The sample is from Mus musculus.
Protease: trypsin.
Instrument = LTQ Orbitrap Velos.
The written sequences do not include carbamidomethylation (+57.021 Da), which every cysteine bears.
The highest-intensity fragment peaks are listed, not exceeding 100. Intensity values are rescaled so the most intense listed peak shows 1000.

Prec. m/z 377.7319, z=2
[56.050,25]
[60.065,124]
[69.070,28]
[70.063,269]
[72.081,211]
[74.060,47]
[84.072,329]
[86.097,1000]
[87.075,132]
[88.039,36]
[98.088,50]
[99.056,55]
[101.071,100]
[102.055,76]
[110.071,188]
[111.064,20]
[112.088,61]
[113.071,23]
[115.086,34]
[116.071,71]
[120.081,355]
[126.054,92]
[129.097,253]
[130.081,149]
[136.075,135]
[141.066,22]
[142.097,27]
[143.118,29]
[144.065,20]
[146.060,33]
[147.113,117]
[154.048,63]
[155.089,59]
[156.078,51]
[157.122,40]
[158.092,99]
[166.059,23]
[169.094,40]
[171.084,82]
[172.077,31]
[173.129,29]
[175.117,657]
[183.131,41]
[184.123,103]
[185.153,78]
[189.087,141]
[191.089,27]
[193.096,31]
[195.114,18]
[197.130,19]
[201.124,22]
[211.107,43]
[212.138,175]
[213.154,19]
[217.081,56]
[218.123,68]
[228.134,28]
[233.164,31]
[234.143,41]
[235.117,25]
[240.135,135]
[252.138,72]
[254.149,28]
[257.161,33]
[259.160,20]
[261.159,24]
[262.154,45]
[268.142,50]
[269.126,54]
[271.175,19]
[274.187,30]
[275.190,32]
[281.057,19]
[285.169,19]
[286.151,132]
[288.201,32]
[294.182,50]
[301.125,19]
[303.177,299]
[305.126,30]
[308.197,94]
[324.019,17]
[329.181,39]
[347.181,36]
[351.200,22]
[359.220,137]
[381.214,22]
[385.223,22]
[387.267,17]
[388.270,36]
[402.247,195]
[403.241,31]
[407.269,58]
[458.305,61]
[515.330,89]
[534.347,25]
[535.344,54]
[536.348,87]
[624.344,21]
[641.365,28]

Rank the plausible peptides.
- APALAGVR | 95%

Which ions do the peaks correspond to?
Imm-P 70.06, Imm-V 72.08, Imm-L/I 86.10, Imm-R-NH3 112.09, y1-NH3 158.09, b2 169.09, y1 175.12, a3 212.14, int. AGV 228.13, b3 240.14, y2-NH3 257.16, y2 274.19, y6-NH3(2+) 285.17, y4-NH3 385.22, y4 402.25, y5 515.33

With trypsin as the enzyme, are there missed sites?
Missed sites: 0.

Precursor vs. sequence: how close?
Compared with the calculated m/z (377.7321), the error amounts to -0.6 ppm.